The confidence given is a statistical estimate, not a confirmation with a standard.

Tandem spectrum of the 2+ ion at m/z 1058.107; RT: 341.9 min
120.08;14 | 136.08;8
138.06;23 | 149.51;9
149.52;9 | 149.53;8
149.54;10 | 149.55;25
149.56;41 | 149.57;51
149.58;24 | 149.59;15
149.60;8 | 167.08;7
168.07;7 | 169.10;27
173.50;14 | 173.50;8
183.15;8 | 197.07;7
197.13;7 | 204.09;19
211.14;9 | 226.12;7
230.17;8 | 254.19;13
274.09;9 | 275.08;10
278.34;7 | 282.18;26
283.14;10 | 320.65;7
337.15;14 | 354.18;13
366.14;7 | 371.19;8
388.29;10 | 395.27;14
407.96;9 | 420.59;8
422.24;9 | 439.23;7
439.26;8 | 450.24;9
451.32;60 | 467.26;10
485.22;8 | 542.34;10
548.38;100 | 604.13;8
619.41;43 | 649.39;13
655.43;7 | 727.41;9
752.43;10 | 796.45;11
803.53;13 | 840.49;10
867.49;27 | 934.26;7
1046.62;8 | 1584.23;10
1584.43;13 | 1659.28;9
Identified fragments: 451.32 (y1 +K[TMTpro]); 548.38 (y2 +P); 619.41 (y3 +A); 803.53 (y5 +AI); 283.14 (b3 +NAP); 354.18 (b4 +A); 467.26 (b5 +I); 727.41 (b7 +IF); 840.49 (b8 +I); 337.15 (b4-NH3); 450.24 (b5-NH3); 439.26 (a5); 282.18 (internal-PAI); 371.19 (internal-DAIA); 395.27 (internal-PAII); 542.34 (internal-PAIIF); 120.08 (immonium F)
Proposed peptides:
- NAPAIIFIDELDAIAPK[TMTpro] (confidence 0.99)
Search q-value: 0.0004 | Protein match: Transitional endoplasmic reticulum ATPase (Vcp, Q01853) | Location: 296-312 | Species: Mus musculus | Neutral mass: 2114.199 Da

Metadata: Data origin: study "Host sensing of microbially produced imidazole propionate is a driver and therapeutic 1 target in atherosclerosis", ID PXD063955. Sample: Mus musculus. Proteins were digested with trypsin. The peptide ions were fragmented by HCD; the mass spectrometer was Orbitrap Fusion.